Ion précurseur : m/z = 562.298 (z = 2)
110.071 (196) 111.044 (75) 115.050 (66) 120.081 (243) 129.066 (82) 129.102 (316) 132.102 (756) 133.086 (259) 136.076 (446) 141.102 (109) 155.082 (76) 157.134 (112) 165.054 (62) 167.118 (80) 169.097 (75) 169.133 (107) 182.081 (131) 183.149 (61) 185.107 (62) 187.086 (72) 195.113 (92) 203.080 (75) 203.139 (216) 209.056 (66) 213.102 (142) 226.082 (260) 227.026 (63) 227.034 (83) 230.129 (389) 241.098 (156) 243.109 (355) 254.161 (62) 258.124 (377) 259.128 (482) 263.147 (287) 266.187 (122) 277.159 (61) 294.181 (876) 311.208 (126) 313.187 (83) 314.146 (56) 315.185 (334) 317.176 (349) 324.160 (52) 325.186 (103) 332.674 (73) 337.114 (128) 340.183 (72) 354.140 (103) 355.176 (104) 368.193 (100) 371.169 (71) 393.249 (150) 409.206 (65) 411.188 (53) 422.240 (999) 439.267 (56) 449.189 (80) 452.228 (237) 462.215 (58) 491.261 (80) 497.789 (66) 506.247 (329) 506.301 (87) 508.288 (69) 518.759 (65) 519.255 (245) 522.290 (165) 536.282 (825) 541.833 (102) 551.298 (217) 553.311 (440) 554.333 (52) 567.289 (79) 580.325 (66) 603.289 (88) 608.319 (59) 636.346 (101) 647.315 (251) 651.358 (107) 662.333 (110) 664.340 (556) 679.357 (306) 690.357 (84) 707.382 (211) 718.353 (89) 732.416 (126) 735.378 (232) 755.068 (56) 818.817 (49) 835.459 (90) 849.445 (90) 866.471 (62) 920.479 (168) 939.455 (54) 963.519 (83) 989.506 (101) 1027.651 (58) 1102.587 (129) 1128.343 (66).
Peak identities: 132.102 [y1 +L]; 203.139 [y2 +A]; 866.471 [y8]; 258.124 [b2 +WA]; 355.176 [b3 +P]; 452.228 [b4 +P]; 551.298 [b5 +V]; 679.357 [b6 +Q]; 313.187 [y3-H2O]; 849.445 [y8-NH3]; 920.479 [y9-NH3]; 662.333 [b6-NH3]; 230.129 [a2]; 651.358 [a6]
Top hit: WAPPVQNQAL
Confidence in the match: 99%
Could also be: -
Mods: none; Molecular formula: C52H78N14O14; Theoretical neutral mass: 1122.5822 Da; Protein match: Testin (TES, Q9UGI8); Position in protein: 113-122; Precursor neutral mass: 1122.581 Da

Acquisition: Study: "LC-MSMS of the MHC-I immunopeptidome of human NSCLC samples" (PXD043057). The biological material was derived from Homo sapiens. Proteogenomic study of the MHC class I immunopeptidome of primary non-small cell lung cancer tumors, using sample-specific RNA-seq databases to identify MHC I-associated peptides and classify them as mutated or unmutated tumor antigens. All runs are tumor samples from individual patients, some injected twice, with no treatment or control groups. Recorded for this sample: material: lung tumor tissue; clinical group: non-small cell lung carcinoma; extract: MHC class I immunoprecipitation (W6/32), eluted peptides. Peptides analyzed as is, no protease digest. The instrument in this experiment was orbitrap.